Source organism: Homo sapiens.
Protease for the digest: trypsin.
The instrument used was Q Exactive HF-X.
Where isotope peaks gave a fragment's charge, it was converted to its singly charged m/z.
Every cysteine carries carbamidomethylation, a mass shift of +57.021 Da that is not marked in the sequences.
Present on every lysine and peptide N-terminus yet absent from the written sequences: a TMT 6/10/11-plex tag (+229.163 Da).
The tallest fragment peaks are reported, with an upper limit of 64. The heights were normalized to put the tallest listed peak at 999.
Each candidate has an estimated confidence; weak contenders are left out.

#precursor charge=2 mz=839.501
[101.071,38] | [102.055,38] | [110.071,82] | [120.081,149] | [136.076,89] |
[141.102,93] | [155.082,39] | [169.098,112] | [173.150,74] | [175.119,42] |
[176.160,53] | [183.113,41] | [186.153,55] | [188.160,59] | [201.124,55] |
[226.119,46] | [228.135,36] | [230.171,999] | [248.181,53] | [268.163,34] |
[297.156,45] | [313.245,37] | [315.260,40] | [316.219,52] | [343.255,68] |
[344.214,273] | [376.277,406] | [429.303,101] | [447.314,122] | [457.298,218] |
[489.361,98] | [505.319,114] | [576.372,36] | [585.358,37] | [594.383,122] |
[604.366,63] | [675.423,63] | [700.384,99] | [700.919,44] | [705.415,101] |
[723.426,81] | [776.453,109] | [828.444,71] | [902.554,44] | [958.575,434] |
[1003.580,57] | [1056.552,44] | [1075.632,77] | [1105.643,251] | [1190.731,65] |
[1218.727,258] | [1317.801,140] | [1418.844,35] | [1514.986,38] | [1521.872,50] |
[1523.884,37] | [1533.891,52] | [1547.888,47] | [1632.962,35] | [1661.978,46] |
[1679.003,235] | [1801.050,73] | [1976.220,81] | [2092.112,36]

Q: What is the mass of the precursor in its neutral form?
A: 1676.987 Da, found by subtracting 1.00728 from the m/z and multiplying the difference by 2.

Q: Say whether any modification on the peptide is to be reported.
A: No, none to report.

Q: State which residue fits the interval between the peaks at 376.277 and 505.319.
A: Difference 129.042, in line with glutamate (E) (residue mass 129.043).

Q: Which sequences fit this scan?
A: NLFTALNAVEK
Chance of being right: 0.99

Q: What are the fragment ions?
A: 102.055 (Imm-E); 120.081 (Imm-F); 230.171 (intact tag); 316.219 (a1); 344.214 (b1); 376.277 (y1); 429.303 (a2); 457.298 (b2); 505.319 (y2); 576.372 (a3); 604.366 (b3); 675.423 (y4); 705.415 (b4); 776.453 (b5); 902.554 (y6); 1003.580 (b7)

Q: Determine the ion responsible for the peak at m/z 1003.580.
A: What appears at m/z 1003.580 is b7, namely the first 7 residues (NLFTALN), charge 1+.

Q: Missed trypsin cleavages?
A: No.

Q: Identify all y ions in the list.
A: y1, y2, y4 and y6.